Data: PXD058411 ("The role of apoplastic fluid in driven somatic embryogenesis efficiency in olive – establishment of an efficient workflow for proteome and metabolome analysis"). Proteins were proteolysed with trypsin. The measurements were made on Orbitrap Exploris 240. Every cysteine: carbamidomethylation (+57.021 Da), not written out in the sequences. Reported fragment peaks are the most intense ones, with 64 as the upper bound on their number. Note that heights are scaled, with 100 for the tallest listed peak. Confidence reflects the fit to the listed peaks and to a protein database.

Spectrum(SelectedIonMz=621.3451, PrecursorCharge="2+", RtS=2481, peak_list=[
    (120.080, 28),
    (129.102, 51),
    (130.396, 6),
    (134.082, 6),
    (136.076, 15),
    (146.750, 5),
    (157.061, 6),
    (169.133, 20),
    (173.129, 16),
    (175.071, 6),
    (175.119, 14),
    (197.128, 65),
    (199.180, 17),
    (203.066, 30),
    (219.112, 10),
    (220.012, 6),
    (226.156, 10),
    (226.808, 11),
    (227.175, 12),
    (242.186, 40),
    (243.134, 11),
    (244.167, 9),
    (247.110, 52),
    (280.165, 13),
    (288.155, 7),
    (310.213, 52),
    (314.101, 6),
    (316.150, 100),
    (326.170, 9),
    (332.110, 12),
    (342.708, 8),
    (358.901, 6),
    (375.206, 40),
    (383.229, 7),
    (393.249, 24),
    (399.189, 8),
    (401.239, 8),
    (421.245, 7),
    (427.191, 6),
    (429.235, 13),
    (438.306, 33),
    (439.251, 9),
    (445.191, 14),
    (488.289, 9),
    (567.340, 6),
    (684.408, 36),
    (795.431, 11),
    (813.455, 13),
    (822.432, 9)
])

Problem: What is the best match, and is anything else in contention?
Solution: SDLIEPVIKPM [0.99]

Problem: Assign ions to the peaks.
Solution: 316.150 (b(3)); 310.213 (PVI internal); 247.110 (y(2)); 375.206 (y(3)); 684.408 (y(6)); 438.306 (PVIK internal); 203.066 (b(2)); 813.455 (y(7)); 429.235 (b(4)); 488.289 (y(4)); 439.251 (IEPV internal); 326.170 (EPV internal); 342.708 (y(6)++); 401.239 (a(4)); 288.155 (a(3)); 175.071 (a(2))